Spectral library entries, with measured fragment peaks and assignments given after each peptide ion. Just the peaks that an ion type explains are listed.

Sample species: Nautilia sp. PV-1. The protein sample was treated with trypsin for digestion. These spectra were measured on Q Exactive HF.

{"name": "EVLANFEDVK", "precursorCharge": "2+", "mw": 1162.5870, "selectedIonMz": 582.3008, "ms2": {"201.12": [9999, "a2"], "751.36": [6796, "y6"], "822.40": [6147, "y7"], "935.48": [4709, "y8"], "229.12": [4440, "b2"], "324.19": [3530, "b3-H2O"], "246.18": [2915, "y2"], "361.21": [2898, "y3"], "637.32": [2395, "y5"], "147.11": [2163, "y1"], "185.13": [1032, "int LA"], "157.13": [967, "int LA-CO"], "734.33": [889, "y6-NH3"], "211.11": [878, "b2-H2O"], "392.14": [867, "int FED"], "130.09": [790, "y1-NH3"], "129.10": [734, "y1-H2O"], "120.08": [723, "F immonium"], "299.17": [676, "int LAN"], "186.09": [675, "int AN"], "333.16": [544, "int ANF"]}}
Confidence in the match: 0.99

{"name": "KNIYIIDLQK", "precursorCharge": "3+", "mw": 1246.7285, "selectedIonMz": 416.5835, "ms2": {"503.28": [9999, "y4"], "136.08": [8329, "Y immonium"], "616.37": [8193, "y5"], "519.29": [7763, "b4"], "632.38": [6288, "b5"], "129.10": [4511, "y1-H2O"], "258.14": [4472, "y2-NH3"], "356.23": [4399, "b3"], "201.12": [3921, "int ID-CO"], "388.25": [3833, "y3"], "229.12": [3427, "int ID"], "275.17": [2610, "y2"], "147.11": [2585, "y1"], "257.16": [2208, "y2-H2O"], "243.14": [2131, "b2"], "502.26": [1920, "b4-NH3"], "491.30": [1815, "a4"], "391.20": [1794, "int NIY"], "130.09": [1756, "y1-NH3"], "604.38": [1719, "a5"], "242.15": [1627, "int LQ"], "338.22": [1617, "b3-H2O"], "342.20": [1420, "int IID"], "228.13": [1311, "int NI"], "339.20": [1211, "b3-NH3"], "615.35": [721, "b5-NH3"], "501.28": [712, "b4-H2O"], "101.07": [712, "Q immonium"], "486.25": [711, "y4-NH3"], "226.12": [701, "b2-NH3"], "357.18": [628, "int DLQ"], "200.14": [579, "int NI-CO"], "277.15": [555, "int IY"], "249.16": [395, "int IY-CO"]}}
Confidence in the match: 0.99